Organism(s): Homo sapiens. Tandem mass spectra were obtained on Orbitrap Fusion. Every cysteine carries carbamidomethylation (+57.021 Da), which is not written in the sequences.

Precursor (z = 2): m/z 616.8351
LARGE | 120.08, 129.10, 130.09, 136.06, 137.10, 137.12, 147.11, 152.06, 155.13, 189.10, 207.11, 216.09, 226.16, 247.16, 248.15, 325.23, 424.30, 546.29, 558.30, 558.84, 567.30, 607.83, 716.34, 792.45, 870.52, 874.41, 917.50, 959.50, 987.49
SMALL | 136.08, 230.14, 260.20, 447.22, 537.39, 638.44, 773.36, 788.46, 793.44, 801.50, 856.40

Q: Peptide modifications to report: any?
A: Yes. To be listed: a heavy SILAC label on K2, phosphorylation on S3 and a heavy SILAC label on K10.

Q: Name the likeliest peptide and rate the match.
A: {"QK(+8.01)S(+79.97)YTLVVAK(+8.01)": "almost certain"}

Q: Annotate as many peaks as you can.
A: y_1+ +K(+8.01) 155.13 | y_2+ +A 226.16 | y_3+ +V 325.23 | y_4+ +V 424.30 | y_5+ +L 537.39 | y_6+ +T 638.44 | y_7+ +Y 801.50 | y_1-H2O+ 137.12 | y_8-H3PO4+ 870.52 | b_2-H2O+ 247.16 | b_2-NH3+ 248.15 | parent-H2O++ 607.83 | Y immonium 136.08